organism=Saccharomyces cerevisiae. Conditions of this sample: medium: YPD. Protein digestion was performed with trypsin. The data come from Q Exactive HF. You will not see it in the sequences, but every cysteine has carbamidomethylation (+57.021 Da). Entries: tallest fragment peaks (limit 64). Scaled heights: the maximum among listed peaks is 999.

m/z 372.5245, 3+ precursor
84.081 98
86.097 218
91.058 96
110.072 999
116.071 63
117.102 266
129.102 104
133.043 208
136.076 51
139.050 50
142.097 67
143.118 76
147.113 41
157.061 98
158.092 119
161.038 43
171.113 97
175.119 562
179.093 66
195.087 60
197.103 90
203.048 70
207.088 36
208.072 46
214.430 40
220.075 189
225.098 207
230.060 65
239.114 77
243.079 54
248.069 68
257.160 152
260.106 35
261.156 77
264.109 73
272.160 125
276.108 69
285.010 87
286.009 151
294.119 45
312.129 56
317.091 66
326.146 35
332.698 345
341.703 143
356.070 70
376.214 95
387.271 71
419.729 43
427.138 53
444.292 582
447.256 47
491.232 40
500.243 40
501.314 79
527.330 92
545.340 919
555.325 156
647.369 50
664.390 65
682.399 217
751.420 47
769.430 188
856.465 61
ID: VCSSHTGLVR
Estimated probability: 0.99
Formula: C45H78N16O15S
Backbone bonds with an ion: 7 of 9
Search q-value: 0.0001
Taxon: Saccharomyces cerevisiae
Residues the ladder does not order: V1-C2, L8-V9
Marked peaks:
110.072 immonium H
545.340 y_5
444.292 y_4
175.119 y_1
332.698 y_6-H2O++
86.097 immonium L/I
682.399 y_6
133.043 immonium C(cam)
225.098 SH internal
220.075 CS-CO internal
769.430 y_7
257.160 y_2-NH3
341.703 y_6++
272.160 TGL internal
158.092 y_1-NH3
171.113 GL internal
376.214 y_7-H2O++
527.330 y_5-H2O
197.103 SH-CO internal
239.114 HT internal
143.118 GL-CO internal
387.271 y_3
248.069 CS internal
664.390 y_6-H2O
230.060 CS-H2O internal
856.465 y_8
312.129 SSH internal
751.420 y_7-H2O
294.119 SSH-H2O internal
419.729 y_8-H2O++
207.088 SH-H2O internal
260.106 b_2
326.146 SHT internal